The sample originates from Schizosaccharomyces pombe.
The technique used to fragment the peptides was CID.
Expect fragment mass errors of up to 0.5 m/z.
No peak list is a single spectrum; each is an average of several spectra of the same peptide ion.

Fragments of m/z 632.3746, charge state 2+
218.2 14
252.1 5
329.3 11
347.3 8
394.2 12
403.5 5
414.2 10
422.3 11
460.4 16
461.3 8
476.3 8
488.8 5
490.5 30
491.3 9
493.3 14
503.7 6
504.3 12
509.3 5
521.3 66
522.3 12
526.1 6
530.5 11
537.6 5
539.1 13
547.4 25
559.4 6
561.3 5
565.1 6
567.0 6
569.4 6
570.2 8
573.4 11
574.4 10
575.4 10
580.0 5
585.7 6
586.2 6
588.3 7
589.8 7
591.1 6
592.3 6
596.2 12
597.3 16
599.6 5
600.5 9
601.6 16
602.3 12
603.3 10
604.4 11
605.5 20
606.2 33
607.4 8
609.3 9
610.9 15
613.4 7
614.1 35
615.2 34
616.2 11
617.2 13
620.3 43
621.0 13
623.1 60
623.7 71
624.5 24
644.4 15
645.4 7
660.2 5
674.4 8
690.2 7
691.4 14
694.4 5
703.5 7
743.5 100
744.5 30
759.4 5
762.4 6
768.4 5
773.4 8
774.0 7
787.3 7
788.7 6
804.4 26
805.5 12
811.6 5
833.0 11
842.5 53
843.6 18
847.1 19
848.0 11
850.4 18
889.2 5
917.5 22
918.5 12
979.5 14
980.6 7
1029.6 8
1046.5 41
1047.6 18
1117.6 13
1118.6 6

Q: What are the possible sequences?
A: GLNHVVALIEAK
Confidence: 0.99

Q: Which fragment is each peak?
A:
  218.2 y2
  347.3 y3
  394.2 a4
  490.5 y9(2+)
  493.3 a5
  504.3 b5-17
  521.3 b5
  522.3 b5 iso1
  547.4 y10(2+)
  573.4 y5
  592.3 a6
  602.3 b6-18
  620.3 b6
  623.7 precursor-18(2+)
  644.4 y6
  645.4 y6 iso1
  674.4 b7-17
  691.4 b7
  743.5 y7
  744.5 y7 iso1
  804.4 b8
  805.5 b8 iso1
  842.5 y8
  843.6 y8 iso1
  917.5 b9
  918.5 b9 iso1
  979.5 y9
  980.6 y9 iso1
  1029.6 b10-17
  1046.5 b10
  1047.6 b10 iso1
  1117.6 b11
  1118.6 b11 iso1

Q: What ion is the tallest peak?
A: m/z 743.5 is due to y7, that is, the last 7 residues (VALIEAK), charge 1+.